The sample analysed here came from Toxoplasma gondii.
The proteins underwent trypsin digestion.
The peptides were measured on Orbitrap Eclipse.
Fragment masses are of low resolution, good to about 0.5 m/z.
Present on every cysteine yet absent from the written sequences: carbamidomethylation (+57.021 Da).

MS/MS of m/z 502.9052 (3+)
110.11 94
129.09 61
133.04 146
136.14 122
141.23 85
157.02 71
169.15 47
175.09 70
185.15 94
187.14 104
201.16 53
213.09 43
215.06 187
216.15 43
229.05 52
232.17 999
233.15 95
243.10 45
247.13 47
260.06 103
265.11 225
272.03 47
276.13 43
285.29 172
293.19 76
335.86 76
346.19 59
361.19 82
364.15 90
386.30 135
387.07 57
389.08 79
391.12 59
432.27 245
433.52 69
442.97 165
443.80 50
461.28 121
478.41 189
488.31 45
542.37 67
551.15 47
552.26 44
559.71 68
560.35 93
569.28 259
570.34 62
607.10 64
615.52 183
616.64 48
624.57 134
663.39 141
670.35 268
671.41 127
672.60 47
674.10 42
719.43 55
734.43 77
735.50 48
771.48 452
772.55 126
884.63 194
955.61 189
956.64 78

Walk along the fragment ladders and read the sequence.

Precursor m/z 502.9052, charge 3+, neutral mass 1505.694 Da.

y ladder as read from the C-terminus, with water plus a proton (19.018) as the base:
y1 175.09: +156.07 = R
y2 232.17: +57.08 = G
y3 361.19: +129.02 = E
y4 432.27: +71.08 = A
y5 569.28: +137.01 = H
y6 670.35: +101.07 = T
y7 771.48: +101.13 = T
y8 884.63: +113.15 = L/I
y9 955.61: +70.98 = A
From the final y ion to the full peptide (MH+): 551.09 = an unresolved gap

Take a proton (1.007) as the start and read the b series from the N-terminus:
b2 260.06: +259.05 = a gap, perhaps C(+57.02) + V, or K/Q + M
b3 389.08: +129.02 = E

Across the two ladders, b 389.08 to the complement of y 955.61: 163.02 = Y

Partial sequence: [259.05]EYALTTHAEGR. Each L may be isoleucine.

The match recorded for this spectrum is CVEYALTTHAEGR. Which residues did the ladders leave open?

259.05 Da is C[Carbamidomethyl]V, whose residues add up to 259.099.
Whole peptide: calculated 1505.693 Da, measured 1505.694.

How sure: 0.99
Peak identities:
110.11 → imm. H
133.04 → a1
136.14 → imm. Y
175.09 → y1
215.06 → y2-NH3
232.17 → y2
260.06 → b2
285.29 → y5²⁺
335.86 → y6²⁺
361.19 → y3
386.30 → y7²⁺
389.08 → b3
432.27 → y4
442.97 → y8²⁺
478.41 → y9²⁺
569.28 → y5
570.34 → y5+i
615.52 → y11-H2O²⁺
624.57 → y11²⁺
670.35 → y6
671.41 → y6+i
674.10 → y12²⁺
771.48 → y7
772.55 → y7+i
884.63 → y8
955.61 → y9
956.64 → y9+i